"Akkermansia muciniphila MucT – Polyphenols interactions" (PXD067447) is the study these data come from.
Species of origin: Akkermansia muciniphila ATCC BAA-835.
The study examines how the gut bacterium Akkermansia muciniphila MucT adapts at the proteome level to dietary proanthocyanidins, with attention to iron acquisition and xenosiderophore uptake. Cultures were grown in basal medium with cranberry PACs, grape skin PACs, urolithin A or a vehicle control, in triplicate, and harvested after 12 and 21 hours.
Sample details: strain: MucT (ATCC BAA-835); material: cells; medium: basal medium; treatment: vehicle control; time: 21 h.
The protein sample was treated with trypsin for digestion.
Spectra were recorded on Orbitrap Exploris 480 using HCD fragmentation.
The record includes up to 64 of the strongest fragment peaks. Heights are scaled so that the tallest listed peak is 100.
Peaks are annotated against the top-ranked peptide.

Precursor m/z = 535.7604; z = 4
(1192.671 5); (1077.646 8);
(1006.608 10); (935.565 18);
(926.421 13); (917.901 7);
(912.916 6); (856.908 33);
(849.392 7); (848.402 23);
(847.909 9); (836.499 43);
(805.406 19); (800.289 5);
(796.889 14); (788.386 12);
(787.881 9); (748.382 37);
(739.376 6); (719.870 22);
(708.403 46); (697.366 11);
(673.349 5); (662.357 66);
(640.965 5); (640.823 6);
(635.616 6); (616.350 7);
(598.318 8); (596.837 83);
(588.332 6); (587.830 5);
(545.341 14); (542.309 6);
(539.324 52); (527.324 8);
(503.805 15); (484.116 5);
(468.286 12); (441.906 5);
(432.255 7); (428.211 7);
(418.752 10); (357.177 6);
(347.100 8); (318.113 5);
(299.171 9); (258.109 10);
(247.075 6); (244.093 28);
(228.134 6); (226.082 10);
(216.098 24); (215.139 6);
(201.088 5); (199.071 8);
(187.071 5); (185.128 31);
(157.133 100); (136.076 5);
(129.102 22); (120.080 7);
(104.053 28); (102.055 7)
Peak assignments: {"y3+": 432.255, "y4+": 545.341, "y5+": 708.403, "y6+": 836.499, "y6++": 418.752, "y7+": 935.565, "y7++": 468.286, "y8+": 1006.608, "y8++": 503.805, "y9+": 1077.646, "y9++": 539.324, "y10+": 1192.671, "y10++": 596.837, "y11++": 662.357, "y11+++": 441.906, "y12++": 719.870, "y13++": 748.382, "y14++": 805.406, "y15++": 856.908, "b2+": 185.128, "b3+": 299.171, "b4+": 428.211, "y1-H2O+": 129.102, "y4-H2O+": 527.324, "y10-H2O++": 587.830, "y13-H2O++": 739.376, "y14-NH3++": 796.889, "y15-H2O++": 847.909, "y15-NH3++": 848.402, "y16-NH3++": 912.916, "b8-NH3+": 800.289, "a2+": 157.133, "DA internal": 187.071, "NE-CO internal": 216.098, "NE-H2O internal": 226.082, "LN internal": 228.134, "NE internal": 244.093, "DM internal": 247.075, "DAA internal": 258.109, "MDA internal": 318.113, "NEC internal": 347.100, "LNE internal": 357.177, "E immonium": 102.055, "M immonium": 104.053, "Y immonium": 136.076, "y10-H2O++ isotope": 588.332}
Sequences that fit:
1) ALNECNGDMDAAVKYLREK: 0.99
Modifications: none
Molecular formula: C89H146N26O31S2
Theoretical neutral mass: 2139.0089 Da
Explained intensity: 87%
Cleavages seen: 15 of 18
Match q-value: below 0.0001
From protein: Elongation factor Ts (tsf, B2UPX5)
Species: Akkermansia muciniphila
Measured neutral mass: 2139.012 Da
Residues whose order the peaks leave open: A1-L2, R17-K19